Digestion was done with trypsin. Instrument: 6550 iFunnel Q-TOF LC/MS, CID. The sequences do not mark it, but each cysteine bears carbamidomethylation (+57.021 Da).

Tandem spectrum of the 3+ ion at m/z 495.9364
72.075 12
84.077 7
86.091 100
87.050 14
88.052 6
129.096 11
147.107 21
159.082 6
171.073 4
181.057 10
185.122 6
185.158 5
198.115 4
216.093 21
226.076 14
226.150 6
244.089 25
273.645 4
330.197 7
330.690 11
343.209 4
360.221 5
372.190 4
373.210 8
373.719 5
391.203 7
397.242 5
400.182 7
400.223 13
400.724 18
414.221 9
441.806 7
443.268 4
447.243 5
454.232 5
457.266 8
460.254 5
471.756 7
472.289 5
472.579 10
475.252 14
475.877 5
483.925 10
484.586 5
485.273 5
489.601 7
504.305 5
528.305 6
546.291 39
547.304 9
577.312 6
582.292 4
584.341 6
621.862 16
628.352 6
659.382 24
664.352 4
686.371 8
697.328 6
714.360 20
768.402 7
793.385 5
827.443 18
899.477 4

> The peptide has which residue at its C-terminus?
Lysine [K].

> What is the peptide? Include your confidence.
NELKDNIIADNVK
Conf.: 0.99

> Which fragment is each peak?
244.089 [b2]; 273.645 [y5²⁺]; 360.221 [y3]; 400.182 [int ADNV]; 414.221 [b7²⁺]; 475.252 [y4]; 485.273 [b4]; 546.291 [y5]; 582.292 [b5-H2O]; 621.862 [y11²⁺]; 659.382 [y6]; 686.371 [y12²⁺]; 697.328 [b6-NH3]

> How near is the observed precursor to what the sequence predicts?
By calculation the m/z is 495.9351, which means an error of +2.6 ppm.

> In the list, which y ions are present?
y3, y4, y5, y6, y11 and y12.

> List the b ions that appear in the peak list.
b2, b4 and b7.

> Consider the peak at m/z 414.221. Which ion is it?
Ion b7²⁺ is the peak at m/z 414.221: the first 7 residues (NELKDNI), charge 2+.